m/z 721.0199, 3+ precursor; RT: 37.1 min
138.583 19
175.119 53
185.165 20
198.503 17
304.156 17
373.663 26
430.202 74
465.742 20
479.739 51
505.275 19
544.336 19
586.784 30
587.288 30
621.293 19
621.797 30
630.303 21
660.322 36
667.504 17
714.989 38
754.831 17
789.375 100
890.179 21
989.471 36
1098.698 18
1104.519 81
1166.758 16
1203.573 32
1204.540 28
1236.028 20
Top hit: IVHEQHDVVDSIEEQVER
Conf.: 0.99
Calculated monoisotopic mass: 2160.0447 Da
Error: -3.2 ppm
Explained intensity: 68%
Backbone bonds with an ion: 9 of 17
Protein: t-SNARE coiled-coil homology domain-containing protein (syx-17, O62387)
Residues: 159-176
Measured neutral mass: 2160.038 Da
Residues the ladder does not order: I1-D7, E14-V16
Peaks accounted for: {"y6": 789.375, "y9": 1104.519, "b7^2+": 430.202, "y1": 175.119, "b8^2+": 479.739, "y8": 989.471, "y5": 660.322, "y10": 1203.573, "b10^2+ 13C": 587.288, "b11-NH3^2+": 621.797, "b10^2+": 586.784, "b11^2+": 630.303, "a2": 185.165, "b11-H2O^2+": 621.293, "y2": 304.156}

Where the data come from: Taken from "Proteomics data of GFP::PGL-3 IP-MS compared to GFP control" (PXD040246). The biological material was derived from Caenorhabditis elegans. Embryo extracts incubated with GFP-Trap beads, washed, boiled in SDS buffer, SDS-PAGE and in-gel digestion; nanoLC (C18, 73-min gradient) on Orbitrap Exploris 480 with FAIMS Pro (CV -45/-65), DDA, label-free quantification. Experimental condition: material: embryos; treatment: heat stress (26 °C); extract: GFP-Trap immunoprecipitation. The peptides come from proteins digested with trypsin. Fragmentation by HCD; spectra measured on Orbitrap Exploris 480.